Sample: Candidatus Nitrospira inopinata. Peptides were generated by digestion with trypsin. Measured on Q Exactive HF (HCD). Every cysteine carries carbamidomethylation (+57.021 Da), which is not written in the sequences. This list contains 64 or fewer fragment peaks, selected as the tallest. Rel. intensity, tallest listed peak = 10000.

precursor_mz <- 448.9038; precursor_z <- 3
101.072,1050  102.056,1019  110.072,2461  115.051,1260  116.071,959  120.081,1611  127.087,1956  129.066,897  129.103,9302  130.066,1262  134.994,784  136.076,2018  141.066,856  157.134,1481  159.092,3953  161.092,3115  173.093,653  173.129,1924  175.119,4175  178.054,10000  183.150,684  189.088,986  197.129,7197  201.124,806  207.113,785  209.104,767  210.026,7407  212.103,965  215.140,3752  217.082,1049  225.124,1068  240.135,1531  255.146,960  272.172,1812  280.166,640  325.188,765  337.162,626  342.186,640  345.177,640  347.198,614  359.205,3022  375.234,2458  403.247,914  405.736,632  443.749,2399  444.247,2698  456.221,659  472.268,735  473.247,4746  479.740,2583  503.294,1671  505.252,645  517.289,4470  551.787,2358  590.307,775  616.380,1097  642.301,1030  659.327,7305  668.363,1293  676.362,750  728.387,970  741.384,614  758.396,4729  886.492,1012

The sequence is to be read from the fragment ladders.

The neutral mass is 1343.690 Da for the 3+ precursor at m/z 448.9038.

y-ion ladder, read starting at the C-terminus, from H2O plus a proton (19.018):
y1 175.119: +156.101 = R
y2 272.172: +97.053 = P
y3 359.205: +87.033 = S
y4 473.247: +114.042 = N
y5 659.327: +186.080 = W
y6 758.396: +99.069 = V
y7 886.492: +128.096 = K
Subtract the last y ion from the whole peptide (MH+): 458.20 = an unassigned stretch

Combined: [gap 458.20]KVWNSPR. These steps give only the mass of each gap.

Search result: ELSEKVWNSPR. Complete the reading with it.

458.20 Da is ELSE, whose residues add up to 458.201.
Calculated mass 1343.683 Da; observed 1343.690 Da.

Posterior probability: 99%
Peak identities:
ion	m/z
y1	175.119
y2	272.172
y3	359.205
y4	473.247
y5	659.327
y6	758.396
y7	886.492
y7(2+)	443.749
y9(2+)	551.787
y2-17	255.146
y4-17	456.221
y5-17	642.301
b2-18	225.124
b6-18	668.363
a1	102.056
a2	215.140
int SEK	345.177
int SEKV	444.247
imm(W)	159.092